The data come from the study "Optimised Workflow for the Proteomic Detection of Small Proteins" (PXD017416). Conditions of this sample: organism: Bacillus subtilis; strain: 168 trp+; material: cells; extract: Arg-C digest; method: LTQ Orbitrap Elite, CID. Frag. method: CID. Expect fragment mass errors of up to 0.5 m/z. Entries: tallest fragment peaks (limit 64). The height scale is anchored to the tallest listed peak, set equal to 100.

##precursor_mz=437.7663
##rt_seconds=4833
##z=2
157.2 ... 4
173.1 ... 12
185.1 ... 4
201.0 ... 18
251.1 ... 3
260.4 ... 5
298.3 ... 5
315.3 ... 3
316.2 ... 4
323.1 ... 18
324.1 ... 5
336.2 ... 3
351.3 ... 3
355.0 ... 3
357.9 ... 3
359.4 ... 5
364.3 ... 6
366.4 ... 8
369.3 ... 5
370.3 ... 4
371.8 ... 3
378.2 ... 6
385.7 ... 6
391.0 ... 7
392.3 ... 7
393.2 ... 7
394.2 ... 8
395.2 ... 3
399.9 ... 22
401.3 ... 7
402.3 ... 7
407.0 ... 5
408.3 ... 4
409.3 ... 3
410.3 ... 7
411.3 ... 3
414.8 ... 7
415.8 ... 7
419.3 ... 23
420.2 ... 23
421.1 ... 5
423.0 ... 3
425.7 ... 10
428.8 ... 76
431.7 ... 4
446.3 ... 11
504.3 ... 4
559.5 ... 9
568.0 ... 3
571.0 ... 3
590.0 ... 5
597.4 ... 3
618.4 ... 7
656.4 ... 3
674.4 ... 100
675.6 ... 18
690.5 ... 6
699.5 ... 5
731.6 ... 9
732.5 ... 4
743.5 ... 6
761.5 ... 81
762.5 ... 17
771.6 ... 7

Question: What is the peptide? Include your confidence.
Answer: ISDISVLK
Estimated confidence: 0.99

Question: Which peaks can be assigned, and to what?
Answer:
173.1	a2
201.0	b2
260.4	y2
298.3	b3-H2O
316.2	b3
359.4	y3
428.8	prec-H2O^2
446.3	y4
559.5	y5
597.4	b6-H2O
656.4	y6-H2O
674.4	y6
675.6	y6 iso1
743.5	y7-H2O
761.5	y7
762.5	y7 iso1

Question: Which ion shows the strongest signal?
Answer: mz=674.4; ion=y6; description=the last 6 residues (DISVLK), charge 1+

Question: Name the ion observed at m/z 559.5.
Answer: Peak at m/z 559.5, assigned y5: the last 5 residues (ISVLK), charge 1+.

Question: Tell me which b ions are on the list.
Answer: b2 and b3.

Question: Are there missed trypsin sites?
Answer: Zero missed sites.